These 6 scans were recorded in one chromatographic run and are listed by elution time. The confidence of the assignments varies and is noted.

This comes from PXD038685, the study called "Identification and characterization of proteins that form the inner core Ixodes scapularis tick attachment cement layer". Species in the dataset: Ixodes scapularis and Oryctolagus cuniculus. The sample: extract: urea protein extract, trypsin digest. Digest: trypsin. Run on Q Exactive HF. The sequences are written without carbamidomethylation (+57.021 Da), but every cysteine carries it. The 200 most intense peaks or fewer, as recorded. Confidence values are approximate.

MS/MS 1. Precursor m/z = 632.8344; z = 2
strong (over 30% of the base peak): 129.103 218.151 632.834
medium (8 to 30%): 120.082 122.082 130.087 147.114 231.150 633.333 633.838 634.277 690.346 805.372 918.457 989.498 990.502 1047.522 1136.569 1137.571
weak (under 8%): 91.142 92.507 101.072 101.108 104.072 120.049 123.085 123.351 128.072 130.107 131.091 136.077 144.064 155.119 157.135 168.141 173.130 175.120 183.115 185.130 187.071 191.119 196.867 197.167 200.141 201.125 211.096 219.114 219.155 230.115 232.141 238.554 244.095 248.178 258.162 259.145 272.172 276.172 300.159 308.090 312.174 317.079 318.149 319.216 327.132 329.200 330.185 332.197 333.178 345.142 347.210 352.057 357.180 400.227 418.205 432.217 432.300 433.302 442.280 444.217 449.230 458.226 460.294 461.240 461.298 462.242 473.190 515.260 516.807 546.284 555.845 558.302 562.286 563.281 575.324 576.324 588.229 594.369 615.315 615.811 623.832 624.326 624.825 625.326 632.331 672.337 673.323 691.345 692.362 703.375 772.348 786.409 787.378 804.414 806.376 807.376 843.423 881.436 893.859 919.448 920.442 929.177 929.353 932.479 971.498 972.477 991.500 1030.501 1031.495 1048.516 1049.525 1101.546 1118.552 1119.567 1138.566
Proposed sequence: KFALDQTQDAK
Confidence: 0.75
Competing matches: n/a
Assignments:
129.103 → y1-18
632.834 → precursor(2+)
218.151 → y2
989.498 → y9
633.333 → precursor(2+) M+1
1136.569 → y10
805.372 → y7
990.502 → y9 M+1
147.114 → y1
918.457 → y8
1137.571 → y10 M+1
633.838 → precursor(2+) M+2
130.087 → y1-17
1047.522 → b9
120.082 → F immonium
690.346 → y6
673.323 → y6-17
276.172 → b2
101.108 → a1
1048.516 → b9 M+1
806.376 → y7 M+1
562.286 → y5
624.326 → precursor-17(2+)
575.324 → b5
333.178 → y3
460.294 → b4
259.145 → b2-17
200.141 → y2-18
624.825 → precursor-17(2+) M+1
201.125 → y2-17
130.107 → y1-18 M+1
329.200 → b3-18
991.500 → y9 M+2
258.162 → b2-18
219.114 → int FA
432.300 → a4
1138.566 → y10 M+2
691.345 → y6 M+1
347.210 → b3
1049.525 → b9 M+2
191.119 → int FA-28
330.185 → b3-17
1118.552 → b10
219.155 → y2 M+1
672.337 → y6-18
461.240 → y4
244.095 → int DQ
703.375 → b6
623.832 → precursor-18(2+)
625.326 → precursor-17(2+) M+2
345.142 → int DQT
972.477 → y9-17
157.135 → int AL-28
327.132 → int DQT-18
807.376 → y7 M+2
576.324 → b5 M+1
357.180 → int LDQ
101.072 → Q immonium
433.302 → a4 M+1
332.197 → int FAL
248.178 → a2
462.242 → y4 M+1
461.298 → b4 M+1
458.226 → int LDQT
442.280 → b4-18
515.260 → b9-18(2+)
187.071 → int DA
300.159 → int ALD
319.216 → a3
230.115 → int QT
185.130 → int AL
131.091 → y1-17 M+1

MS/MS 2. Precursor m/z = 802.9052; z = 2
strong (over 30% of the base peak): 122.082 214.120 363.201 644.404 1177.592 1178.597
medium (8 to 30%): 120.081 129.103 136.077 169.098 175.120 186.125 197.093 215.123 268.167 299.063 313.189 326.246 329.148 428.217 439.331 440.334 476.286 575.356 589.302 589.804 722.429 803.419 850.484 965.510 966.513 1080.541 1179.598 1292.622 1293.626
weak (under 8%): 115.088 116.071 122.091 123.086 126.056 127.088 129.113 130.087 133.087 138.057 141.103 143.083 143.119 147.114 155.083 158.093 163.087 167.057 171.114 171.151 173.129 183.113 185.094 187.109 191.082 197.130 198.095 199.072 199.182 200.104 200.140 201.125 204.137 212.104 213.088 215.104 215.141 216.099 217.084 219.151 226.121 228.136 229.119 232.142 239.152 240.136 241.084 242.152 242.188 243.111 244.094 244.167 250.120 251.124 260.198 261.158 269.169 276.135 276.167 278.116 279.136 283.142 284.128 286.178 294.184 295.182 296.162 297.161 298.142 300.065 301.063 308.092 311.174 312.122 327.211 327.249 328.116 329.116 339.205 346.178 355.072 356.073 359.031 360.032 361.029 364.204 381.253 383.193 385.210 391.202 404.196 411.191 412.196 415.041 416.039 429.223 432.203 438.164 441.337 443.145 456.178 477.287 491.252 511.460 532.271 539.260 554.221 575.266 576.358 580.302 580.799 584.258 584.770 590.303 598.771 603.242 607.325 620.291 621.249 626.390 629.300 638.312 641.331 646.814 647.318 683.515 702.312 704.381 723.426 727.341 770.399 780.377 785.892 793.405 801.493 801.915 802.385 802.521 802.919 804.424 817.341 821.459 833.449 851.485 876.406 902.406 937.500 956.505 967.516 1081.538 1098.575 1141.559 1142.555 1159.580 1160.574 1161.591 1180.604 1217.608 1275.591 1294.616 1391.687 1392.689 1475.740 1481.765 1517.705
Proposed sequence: VNVDPDDQFVISTR
Confidence: 0.99
Competing matches: n/a
Assignments:
214.120 → b2
1177.592 → y10
1178.597 → y10 M+1
363.201 → y3
476.286 → y4
197.093 → b2-17
1292.622 → y11
589.302 → y10(2+)
965.510 → y8
850.484 → y7
575.356 → y5
175.120 → y1
1179.598 → y10 M+2
313.189 → b3
1293.626 → y11 M+1
186.125 → a2
722.429 → y6
428.217 → b4
329.148 → int NVD
589.804 → y10(2+) M+1
120.081 → F immonium
215.123 → b2 M+1
966.513 → y8 M+1
1080.541 → y9
851.485 → y7 M+1
328.116 → int DPD
1081.538 → y9 M+1
723.426 → y6 M+1
411.191 → b4-17
1391.687 → y12
364.204 → y3 M+1
296.162 → b3-17
213.088 → int DP
201.125 → int IS
576.358 → y5 M+1
456.178 → int PDDQ
477.287 → y4 M+1
276.167 → y2
276.135 → int QF
1392.689 → y12 M+1
216.099 → int DQ-28
173.129 → int IS-28
215.104 → int VD
244.094 → int DQ
967.516 → y8 M+2
185.094 → int DP-28
590.303 → y10(2+) M+2
187.109 → int VD-28
702.312 → int PDDQFV
429.223 → b4 M+1
1160.574 → y10-17
1180.604 → y10 M+3
1275.591 → y11-17
1159.580 → y10-18
647.318 → y11(2+) M+1
158.093 → y1-17
412.196 → b4-17 M+1
646.814 → y11(2+)
295.182 → b3-18
443.145 → int DPDD
603.242 → int PDDQF
329.116 → int DPD M+1
183.113 → int IS-18
198.095 → b2-17 M+1
346.178 → y3-17

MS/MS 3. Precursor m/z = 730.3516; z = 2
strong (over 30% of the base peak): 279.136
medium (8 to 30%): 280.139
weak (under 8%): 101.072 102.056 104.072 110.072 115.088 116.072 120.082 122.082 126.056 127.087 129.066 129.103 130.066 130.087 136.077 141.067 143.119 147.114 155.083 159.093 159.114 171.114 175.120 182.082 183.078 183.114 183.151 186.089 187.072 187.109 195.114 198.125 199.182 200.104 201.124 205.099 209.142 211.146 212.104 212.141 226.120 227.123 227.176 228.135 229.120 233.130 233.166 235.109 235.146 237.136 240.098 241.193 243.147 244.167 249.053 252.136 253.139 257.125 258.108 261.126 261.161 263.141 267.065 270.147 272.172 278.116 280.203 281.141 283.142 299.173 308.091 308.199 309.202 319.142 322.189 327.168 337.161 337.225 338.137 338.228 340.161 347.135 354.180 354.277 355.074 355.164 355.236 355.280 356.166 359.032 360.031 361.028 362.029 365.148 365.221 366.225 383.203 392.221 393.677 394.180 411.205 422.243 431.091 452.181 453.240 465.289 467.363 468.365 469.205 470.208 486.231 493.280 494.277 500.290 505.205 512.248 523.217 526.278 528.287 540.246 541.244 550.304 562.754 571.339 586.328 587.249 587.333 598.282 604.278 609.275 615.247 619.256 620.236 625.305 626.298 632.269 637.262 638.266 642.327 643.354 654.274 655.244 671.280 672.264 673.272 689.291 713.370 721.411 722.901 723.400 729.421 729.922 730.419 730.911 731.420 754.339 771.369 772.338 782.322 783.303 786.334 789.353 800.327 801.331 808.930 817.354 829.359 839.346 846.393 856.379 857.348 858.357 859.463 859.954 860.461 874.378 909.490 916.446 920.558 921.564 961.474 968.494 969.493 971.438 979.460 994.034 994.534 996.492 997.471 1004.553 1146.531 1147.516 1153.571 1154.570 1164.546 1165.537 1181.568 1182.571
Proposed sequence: GGAPQENYGPPIPY
Confidence: 0.85
Competing matches: n/a
Assignments:
279.136 → y2
280.139 → y2 M+1
586.328 → y5
226.120 → int PQ
308.199 → int PPI
355.164 → int PQE
136.077 → Y immonium
365.221 → int GPPI
587.333 → y5 M+1
252.136 → int GPP
469.205 → int PQEN
182.082 → y1
1164.546 → b12-17
637.262 → b7-17
155.083 → int GP
857.348 → b9-17
281.141 → y2 M+2
800.327 → b8-17
1181.568 → b12
183.151 → int PI-28
689.291 → int PQENYG
540.246 → b6
632.269 → int PQENY
127.087 → int GP-28
874.378 → b9
411.205 → b5
186.089 → b3
643.354 → y6
817.354 → b8
1182.571 → b12 M+1
858.357 → b9-17 M+1
638.266 → b7-17 M+1
971.438 → b10
283.142 → b4
101.072 → Q immonium
801.331 → b8-17 M+1
523.217 → b6-17
195.114 → int PP
309.202 → int PPI M+1
227.123 → int PQ M+1
240.098 → int QE-18
198.125 → int PQ-28
356.166 → int PQE M+1
512.248 → a6
261.126 → y2-18
102.056 → E immonium
211.146 → int PI
1153.571 → a12
392.221 → y3
789.353 → a8
383.203 → a5
470.208 → int PQEN M+1
366.225 → int GPPI M+1
253.139 → int GPP M+1
258.108 → int QE
129.066 → int GA
354.180 → int GAPQ
278.116 → int NY
1154.570 → a12 M+1
541.244 → b6 M+1

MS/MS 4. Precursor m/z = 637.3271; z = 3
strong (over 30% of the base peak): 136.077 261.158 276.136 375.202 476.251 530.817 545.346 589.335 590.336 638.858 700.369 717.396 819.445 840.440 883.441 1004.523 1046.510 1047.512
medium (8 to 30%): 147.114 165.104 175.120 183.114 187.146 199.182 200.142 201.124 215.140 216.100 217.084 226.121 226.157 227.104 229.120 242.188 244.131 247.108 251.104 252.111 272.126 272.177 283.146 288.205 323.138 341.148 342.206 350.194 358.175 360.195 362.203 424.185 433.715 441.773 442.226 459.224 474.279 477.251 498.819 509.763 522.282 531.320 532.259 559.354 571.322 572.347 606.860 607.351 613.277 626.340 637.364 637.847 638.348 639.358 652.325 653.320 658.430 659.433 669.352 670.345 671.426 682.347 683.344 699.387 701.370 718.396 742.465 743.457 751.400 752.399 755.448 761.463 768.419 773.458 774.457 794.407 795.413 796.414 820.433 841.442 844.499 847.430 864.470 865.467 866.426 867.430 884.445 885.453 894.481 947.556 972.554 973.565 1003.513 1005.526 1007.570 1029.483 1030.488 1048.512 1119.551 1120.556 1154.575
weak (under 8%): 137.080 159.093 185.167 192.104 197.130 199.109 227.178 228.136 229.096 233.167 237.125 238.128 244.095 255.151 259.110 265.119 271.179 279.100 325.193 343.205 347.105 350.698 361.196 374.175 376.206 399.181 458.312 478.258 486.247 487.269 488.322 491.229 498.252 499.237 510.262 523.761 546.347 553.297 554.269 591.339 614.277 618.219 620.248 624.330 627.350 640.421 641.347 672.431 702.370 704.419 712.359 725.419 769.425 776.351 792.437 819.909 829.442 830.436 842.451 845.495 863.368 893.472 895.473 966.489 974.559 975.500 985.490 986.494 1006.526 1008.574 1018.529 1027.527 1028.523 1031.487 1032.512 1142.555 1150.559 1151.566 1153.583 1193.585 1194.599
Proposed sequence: K(+43.01)VNHFVDYFQLTNNK
Confidence: 0.65
Competing matches: (+43.01)-KVNHFVDYFQLTNNK (0.20)
The doubt is over which residue is modified.
Assignments (best match):
136.077 → Y immonium
589.335 → y5
476.251 → y4
700.369 → y6-17
883.441 → b7
717.396 → y6
1046.510 → b8
375.202 → y3
261.158 → y2
590.336 → y5 M+1
276.136 → int FQ
1047.512 → b8 M+1
477.251 → y4 M+1
1029.483 → b8-17
701.370 → y6-17 M+1
864.470 → y7
884.445 → b7 M+1
866.426 → b7-17
699.387 → y6-18
244.131 → y2-17
718.396 → y6 M+1
522.282 → b4
867.430 → b7-17 M+1
350.194 → y6-18(2+)
571.322 → y5-18
865.467 → y7 M+1
1030.488 → b8-17 M+1
251.104 → int DY-28
669.352 → b5
147.114 → y1
187.146 → int LT-28
652.325 → b5-17
1048.512 → b8 M+2
358.175 → y3-17
442.226 → b7(2+)
768.419 → b6
216.100 → int TN
459.224 → y4-17
433.715 → b7-17(2+)
751.400 → b6-17
752.399 → b6-17 M+1
847.430 → y7-17
885.453 → b7 M+2
215.140 → int LT
252.111 → int NH
1027.527 → y8
1031.487 → b8-17 M+2
197.130 → int LT-18
399.181 → int NHF
498.252 → int VNHF
137.080 → Y immonium M+1
1193.585 → b9
523.761 → b8(2+)
591.339 → y5 M+2
229.096 → int NN
350.698 → y6-18(2+) M+1
376.206 → y3 M+1
271.179 → b2
499.237 → int HFVD
702.370 → y6-17 M+2
1028.523 → y8 M+1
1142.555 → y9
279.100 → int DY
769.425 → b6 M+1
478.258 → y4 M+2

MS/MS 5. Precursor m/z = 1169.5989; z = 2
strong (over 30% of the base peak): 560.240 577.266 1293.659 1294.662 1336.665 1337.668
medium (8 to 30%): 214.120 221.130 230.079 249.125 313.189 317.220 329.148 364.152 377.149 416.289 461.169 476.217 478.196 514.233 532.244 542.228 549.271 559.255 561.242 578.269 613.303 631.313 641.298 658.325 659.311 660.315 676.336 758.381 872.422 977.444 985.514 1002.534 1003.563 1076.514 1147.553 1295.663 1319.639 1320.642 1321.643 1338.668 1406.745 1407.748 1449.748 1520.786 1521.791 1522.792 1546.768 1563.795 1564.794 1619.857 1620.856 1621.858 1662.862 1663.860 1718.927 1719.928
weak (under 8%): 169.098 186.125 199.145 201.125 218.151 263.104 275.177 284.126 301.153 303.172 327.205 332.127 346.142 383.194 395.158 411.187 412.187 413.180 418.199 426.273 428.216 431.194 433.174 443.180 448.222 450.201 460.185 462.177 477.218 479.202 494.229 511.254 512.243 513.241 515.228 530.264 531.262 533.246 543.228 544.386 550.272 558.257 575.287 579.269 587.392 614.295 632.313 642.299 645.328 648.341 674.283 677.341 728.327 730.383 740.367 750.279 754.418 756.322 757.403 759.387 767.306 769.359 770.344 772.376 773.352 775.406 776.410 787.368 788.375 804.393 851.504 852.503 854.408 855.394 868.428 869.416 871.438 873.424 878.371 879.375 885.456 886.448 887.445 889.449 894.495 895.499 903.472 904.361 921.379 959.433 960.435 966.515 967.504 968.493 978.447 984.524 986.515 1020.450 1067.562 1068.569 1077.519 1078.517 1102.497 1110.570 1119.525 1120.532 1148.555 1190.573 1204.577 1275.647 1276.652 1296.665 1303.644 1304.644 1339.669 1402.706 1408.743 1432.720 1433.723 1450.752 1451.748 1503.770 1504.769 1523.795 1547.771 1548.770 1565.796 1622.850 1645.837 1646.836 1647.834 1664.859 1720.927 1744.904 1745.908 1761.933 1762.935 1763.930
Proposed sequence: TFDNVVVNLPETDCFK(+43.01)VVAK
Confidence: 0.90
Competing matches: n/a
Assignments:
1336.665 → y11
577.266 → b5
1337.668 → y11 M+1
560.240 → b5-17
1319.639 → y11-17
659.311 → b6-17
1002.534 → b9
559.255 → b5-18
1320.642 → y11-17 M+1
676.336 → b6
1338.668 → y11 M+2
478.196 → b4
221.130 → a2
329.148 → int DNV
658.325 → b6-18
313.189 → int NVV
578.269 → b5 M+1
1563.795 → y13
872.422 → b8-17
230.079 → int DN
985.514 → b9-17
1564.794 → y13 M+1
549.271 → a5
377.149 → int FDN
476.217 → int FDNV
249.125 → b2
214.120 → int NV
1662.862 → y14
758.381 → b7-17
1546.768 → y13-17
317.220 → y3
1663.860 → y14 M+1
364.152 → b3
561.242 → b5-17 M+1
660.315 → b6-17 M+1
1321.643 → y11-17 M+2
1449.748 → y12
461.169 → b4-17
416.289 → y4
775.406 → b7
1547.771 → y13-17 M+1
218.151 → y2
677.341 → b6 M+1
428.216 → int DNVV
986.515 → b9-17 M+1
1565.796 → y13 M+2
1645.837 → y14-17
460.185 → b4-18
1646.836 → y14-17 M+1
186.125 → int NV-28
894.495 → y7
1450.752 → y12 M+1
873.424 → b8-17 M+1
479.202 → b4 M+1
443.180 → int PETD
984.524 → b9-18
1762.935 → y15 M+1
1339.669 → y11 M+3
426.273 → int VVNL
1761.933 → y15
889.449 → b8
1432.720 → y12-17
550.272 → a5 M+1
1664.859 → y14 M+2
1548.770 → y13-17 M+2
648.341 → a6
759.387 → b7-17 M+1
871.438 → b8-18
1744.904 → y15-17
346.142 → b3-18
750.279 → int PETDCF
776.410 → b7 M+1
263.104 → int FD
895.499 → y7 M+1
1110.570 → y9
1745.908 → y15-17 M+1
1433.723 → y12-17 M+1
199.145 → int VV
1763.930 → y15 M+2
477.218 → int FDNV M+1
327.205 → int VNL
587.392 → y5
1451.748 → y12 M+2
450.201 → a4
1647.834 → y14-17 M+2
579.269 → b5 M+2
201.125 → y2-17

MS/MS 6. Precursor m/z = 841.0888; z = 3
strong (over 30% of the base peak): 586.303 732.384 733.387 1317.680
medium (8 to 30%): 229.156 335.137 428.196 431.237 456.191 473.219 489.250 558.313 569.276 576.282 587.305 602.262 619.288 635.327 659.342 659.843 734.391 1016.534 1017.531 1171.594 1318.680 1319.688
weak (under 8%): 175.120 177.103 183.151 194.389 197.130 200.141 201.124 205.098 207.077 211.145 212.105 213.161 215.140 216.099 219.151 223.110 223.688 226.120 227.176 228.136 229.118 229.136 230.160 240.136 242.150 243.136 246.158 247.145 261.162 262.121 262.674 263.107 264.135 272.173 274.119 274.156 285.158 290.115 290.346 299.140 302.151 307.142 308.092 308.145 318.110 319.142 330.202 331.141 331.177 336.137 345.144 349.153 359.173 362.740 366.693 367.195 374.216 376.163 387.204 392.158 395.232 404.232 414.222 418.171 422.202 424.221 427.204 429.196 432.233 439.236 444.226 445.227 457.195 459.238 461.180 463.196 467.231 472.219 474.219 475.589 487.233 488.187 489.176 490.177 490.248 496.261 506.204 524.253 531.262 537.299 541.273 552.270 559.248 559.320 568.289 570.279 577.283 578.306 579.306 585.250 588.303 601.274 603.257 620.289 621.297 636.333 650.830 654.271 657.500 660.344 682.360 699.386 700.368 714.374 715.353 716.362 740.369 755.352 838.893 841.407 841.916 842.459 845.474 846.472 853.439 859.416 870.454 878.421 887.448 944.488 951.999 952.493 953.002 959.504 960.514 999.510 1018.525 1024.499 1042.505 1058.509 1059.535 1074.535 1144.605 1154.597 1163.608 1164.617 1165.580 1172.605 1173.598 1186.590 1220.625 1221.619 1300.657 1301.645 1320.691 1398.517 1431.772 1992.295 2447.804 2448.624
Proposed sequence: (+43.01)-SGFGNLPGFGNLPGFGNLPGFGGAAR
Confidence: 0.80
Competing matches: n/a
Assignments:
732.384 → y8
586.303 → int PGFGNL
1317.680 → y14
733.387 → y8 M+1
1318.680 → y14 M+1
619.288 → b6
1016.534 → y11
602.262 → b6-17
473.219 → int PGFGN
587.305 → int PGFGNL M+1
1319.688 → y14 M+2
659.342 → y14(2+)
335.137 → b3
635.327 → y7
431.237 → y5
734.391 → y8 M+2
659.843 → y14(2+) M+1
1017.531 → y11 M+1
620.289 → b6 M+1
845.474 → y9
319.142 → int FGN
506.204 → b5
489.176 → b5-17
366.693 → y8(2+)
307.142 → a3
951.999 → y20(2+)
952.493 → y20(2+) M+1
175.120 → y1
376.163 → int GFGN
578.306 → y6
959.504 → y10
1220.625 → y13
302.151 → int PGF
359.173 → int PGFG
205.098 → int GF
474.219 → int PGFGN M+1
1300.657 → y14-17
177.103 → int GF-28
374.216 → y4
960.514 → y10 M+1
228.136 → int NL
846.472 → y9 M+1
367.195 → y8(2+) M+1
1221.619 → y13 M+1
953.002 → y20(2+) M+2
392.158 → b4
636.333 → y7 M+1
285.158 → int GNL
200.141 → int NL-28
1163.608 → y12
1320.691 → y14 M+3
1301.645 → b13
1164.617 → y12 M+1
488.187 → b5-18
999.510 → y11-17
183.151 → int LP-28
621.297 → b6 M+2
308.145 → a3 M+1
579.306 → y6 M+1
650.830 → y14-17(2+)
755.352 → b8-18
715.353 → y8-17
1186.590 → b12-18
660.344 → y14(2+) M+2
601.274 → b6-18
211.145 → int LP
490.177 → b5-17 M+1
487.233 → int PGFGGA
262.121 → int GFG
246.158 → y2